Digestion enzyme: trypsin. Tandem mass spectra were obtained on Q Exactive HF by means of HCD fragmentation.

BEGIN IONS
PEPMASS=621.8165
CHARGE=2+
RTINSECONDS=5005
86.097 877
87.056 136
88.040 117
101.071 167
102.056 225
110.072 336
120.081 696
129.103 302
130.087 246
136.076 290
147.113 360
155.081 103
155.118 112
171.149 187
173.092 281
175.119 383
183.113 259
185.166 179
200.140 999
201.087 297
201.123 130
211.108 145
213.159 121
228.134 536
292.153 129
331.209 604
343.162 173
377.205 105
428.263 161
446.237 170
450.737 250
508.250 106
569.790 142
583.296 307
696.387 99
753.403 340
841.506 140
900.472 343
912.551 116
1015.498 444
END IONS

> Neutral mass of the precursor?
Computed: 1241.618 Da. Method: (m/z − 1.00728) × 2.

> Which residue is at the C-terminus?
Residue: arginine (R).

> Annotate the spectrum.
imm(L/I) 86.097, a1 87.056, imm(D) 88.040, imm(H) 110.072, imm(F) 120.081, y1 175.119, a2 200.140, b2-NH3 211.108, b2 228.134, y5++ 292.153, y3 331.209, b3 343.162, y7++ 377.205, y4 446.237, y8++ 450.737, y9++ 508.250, y5 583.296, y6 696.387, y7 753.403, y8 900.472, y9 1015.498

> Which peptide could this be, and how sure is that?
* NLDFGLHDGVR, very high, 99%

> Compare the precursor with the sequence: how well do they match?
The deviation from the calculated m/z of 621.8149 is +2.5 ppm.